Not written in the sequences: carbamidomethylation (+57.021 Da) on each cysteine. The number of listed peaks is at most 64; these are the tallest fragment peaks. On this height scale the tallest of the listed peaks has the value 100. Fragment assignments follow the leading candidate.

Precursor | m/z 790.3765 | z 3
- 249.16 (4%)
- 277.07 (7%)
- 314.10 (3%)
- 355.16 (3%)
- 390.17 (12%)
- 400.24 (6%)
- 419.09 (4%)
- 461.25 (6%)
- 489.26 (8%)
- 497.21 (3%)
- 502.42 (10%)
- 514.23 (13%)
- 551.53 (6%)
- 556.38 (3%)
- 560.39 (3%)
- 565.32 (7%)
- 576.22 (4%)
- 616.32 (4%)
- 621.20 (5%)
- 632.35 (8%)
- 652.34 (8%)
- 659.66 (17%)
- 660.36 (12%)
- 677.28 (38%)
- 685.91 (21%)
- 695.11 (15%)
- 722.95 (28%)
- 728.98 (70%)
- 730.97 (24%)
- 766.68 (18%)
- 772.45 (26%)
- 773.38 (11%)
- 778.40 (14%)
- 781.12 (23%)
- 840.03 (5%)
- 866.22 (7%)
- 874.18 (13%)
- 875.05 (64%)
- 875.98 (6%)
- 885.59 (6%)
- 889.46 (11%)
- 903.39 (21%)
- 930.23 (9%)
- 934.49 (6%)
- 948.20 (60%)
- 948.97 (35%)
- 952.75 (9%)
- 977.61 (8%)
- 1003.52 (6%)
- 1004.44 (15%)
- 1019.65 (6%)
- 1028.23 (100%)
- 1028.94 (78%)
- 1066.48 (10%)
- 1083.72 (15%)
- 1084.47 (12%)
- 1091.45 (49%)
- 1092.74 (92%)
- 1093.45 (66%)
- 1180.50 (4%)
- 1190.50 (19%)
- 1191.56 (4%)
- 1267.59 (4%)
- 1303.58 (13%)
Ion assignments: y_18^2 at 1092.74, y_17^2 at 1028.94, y_18^3 at 728.98, y_15^2 at 875.05, y_16^2 at 948.20, y_13^2 at 730.97, b_6 at 781.12, y_11^2 at 659.66, b_14^2 at 778.40, y_8^2 at 502.42, y_17-18^2 at 1019.65, y_8 at 1003.52, b_5 at 621.20, y_10^2 at 616.32, b_11 at 1267.59, y_4 at 556.38, b_3 at 314.10
Peptide matches:
  ALECFCQAASEVGK[Label:2H(4)]EEFLDR[Label:13C(6)] (0.99)
Chemical formula: C94[13C]6H151[2H]4N27O35S2
Monoisotopic mass: 2368.1073 Da
Precursor mass error: +0.2 ppm
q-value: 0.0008
Protein: Nuclear pore complex protein Nup160 (NUP160, Q12769)
Location: 926-945
Organism: Homo sapiens

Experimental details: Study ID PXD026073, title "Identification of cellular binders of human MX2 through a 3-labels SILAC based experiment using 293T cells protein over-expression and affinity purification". Sample organism: Homo sapiens. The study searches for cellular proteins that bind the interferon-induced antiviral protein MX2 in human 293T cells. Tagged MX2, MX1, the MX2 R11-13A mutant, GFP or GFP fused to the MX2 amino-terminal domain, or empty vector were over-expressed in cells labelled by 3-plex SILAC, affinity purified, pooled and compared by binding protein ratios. Recorded for this sample: strain: 293T; material: cell lysate; extract: streptavidin affinity purification. Enzymatic digestion was performed using trypsin. The mass spectrometer was LTQ Orbitrap Velos. Fragments were measured at unit resolution, so match them within 0.5 m/z.